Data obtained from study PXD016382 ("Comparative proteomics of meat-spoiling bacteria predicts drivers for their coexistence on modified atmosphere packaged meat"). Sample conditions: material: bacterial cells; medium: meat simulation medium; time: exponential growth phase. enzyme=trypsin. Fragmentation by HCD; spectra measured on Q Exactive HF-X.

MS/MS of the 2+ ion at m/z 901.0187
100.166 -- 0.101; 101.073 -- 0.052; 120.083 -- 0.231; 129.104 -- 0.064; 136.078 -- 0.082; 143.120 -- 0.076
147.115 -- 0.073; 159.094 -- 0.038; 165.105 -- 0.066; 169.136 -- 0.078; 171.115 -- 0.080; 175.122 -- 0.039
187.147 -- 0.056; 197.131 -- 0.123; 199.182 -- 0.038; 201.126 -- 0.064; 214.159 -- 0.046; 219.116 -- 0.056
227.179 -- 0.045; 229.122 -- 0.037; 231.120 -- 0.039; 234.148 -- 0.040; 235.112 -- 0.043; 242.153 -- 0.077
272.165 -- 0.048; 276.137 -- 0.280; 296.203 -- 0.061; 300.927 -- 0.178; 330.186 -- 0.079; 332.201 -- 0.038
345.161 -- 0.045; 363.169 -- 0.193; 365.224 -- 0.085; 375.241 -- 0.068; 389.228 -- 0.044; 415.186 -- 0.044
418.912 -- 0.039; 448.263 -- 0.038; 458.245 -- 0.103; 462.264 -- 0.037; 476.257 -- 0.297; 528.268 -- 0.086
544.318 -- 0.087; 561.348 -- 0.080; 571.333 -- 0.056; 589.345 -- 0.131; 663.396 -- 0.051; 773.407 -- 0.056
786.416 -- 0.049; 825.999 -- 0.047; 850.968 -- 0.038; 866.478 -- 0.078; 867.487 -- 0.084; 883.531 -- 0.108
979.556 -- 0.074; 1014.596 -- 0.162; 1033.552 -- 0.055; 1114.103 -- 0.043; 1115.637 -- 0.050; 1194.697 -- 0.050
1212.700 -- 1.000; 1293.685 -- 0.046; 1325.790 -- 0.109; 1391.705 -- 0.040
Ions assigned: 147.115 (y1+ +K) | 234.148 (y2+ +S) | 462.264 (y4+ +DI) | 1014.596 (y9+) | 1115.637 (y10+ +T) | 1212.700 (y11+ +P) | 1325.790 (y12+ +L) | 663.396 (y12++) | 201.126 (b2+ +LS) | 476.257 (b4+ +FQ) | 589.345 (b5+ +L) | 129.104 (y1-H2O+) | 1194.697 (y11-H2O+) | 330.186 (b3-H2O+) | 458.245 (b4-H2O+) | 571.333 (b5-H2O+) | 448.263 (a4+) | 561.348 (a5+) | 214.159 (int. QL-CO) | 229.122 (int. LD) | 235.112 (int. SF) | 242.153 (int. QL) | 276.137 (int. FQ) | 345.161 (int. SFQ-H2O) | 363.169 (int. SFQ) | 101.073 (imm(Q)) | 120.083 (imm(F))
Candidates, best first:
- LSFQLPTPIQTLDISK (confidence 99%)
Mods: none
Elemental formula: C83H137N19O25
Theoretical neutral mass: 1800.0033 Da
Share of listed intensity explained: 59%
Cleavages seen: 8 of 15
Neutral mass: 1800.023 Da
Cleavage: one end was not made by the enzyme
Residues the ladder does not order: L1-S2, F3-Q4, P8-L12, D13-I14